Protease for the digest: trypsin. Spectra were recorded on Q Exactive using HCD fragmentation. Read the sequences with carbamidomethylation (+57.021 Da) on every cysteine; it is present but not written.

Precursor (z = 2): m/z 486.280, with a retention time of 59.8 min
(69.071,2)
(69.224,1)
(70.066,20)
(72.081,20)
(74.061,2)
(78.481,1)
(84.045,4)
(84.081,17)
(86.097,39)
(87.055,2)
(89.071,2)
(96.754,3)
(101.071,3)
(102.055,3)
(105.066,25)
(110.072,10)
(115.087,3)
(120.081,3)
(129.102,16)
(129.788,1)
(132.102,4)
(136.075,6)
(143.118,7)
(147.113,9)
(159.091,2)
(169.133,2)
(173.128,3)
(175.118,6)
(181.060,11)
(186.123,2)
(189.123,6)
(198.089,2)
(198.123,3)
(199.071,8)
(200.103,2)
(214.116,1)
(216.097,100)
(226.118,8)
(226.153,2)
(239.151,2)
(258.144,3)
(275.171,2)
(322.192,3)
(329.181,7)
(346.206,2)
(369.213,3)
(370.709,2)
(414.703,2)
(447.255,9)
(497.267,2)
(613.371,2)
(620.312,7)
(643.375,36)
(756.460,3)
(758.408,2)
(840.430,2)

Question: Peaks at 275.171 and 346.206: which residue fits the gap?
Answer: The peaks are 71.035 apart, matching alanine (A) with residue mass 71.037.

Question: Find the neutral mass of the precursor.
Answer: With 1.00728 as the proton mass, (m/z − 1.00728) × 2 = 970.545 Da.

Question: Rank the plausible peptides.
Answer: SQIPVTAQK (0.99)

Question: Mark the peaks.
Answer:
ion	m/z
imm P	70.07
imm V	72.08
imm T	74.06
imm Q-NH3	84.05
imm K-NH3	84.08
imm L/I	86.10
imm Q	101.07
y1-H2O	129.10
y1	147.11
b2-H2O	198.09
b2-NH3	199.07
internal AQ	200.10
b2	216.10
y2-NH3	258.14
y2	275.17
y6 2+	322.19
b3	329.18
y3	346.21
internal PVTA	369.21
y4	447.26
internal PVTAQ	497.27
y6	643.38
y7	756.46

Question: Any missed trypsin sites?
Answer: Zero.

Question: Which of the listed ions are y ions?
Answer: y1, y2, y3, y4, y6 and y7.

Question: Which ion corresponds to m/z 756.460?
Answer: The ion y7 accounts for m/z 756.460: the last 7 residues (IPVTAQK), charge 1+.

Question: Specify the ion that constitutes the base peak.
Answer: m/z 216.097 represents b2, namely the first 2 residues (SQ), charge 1+.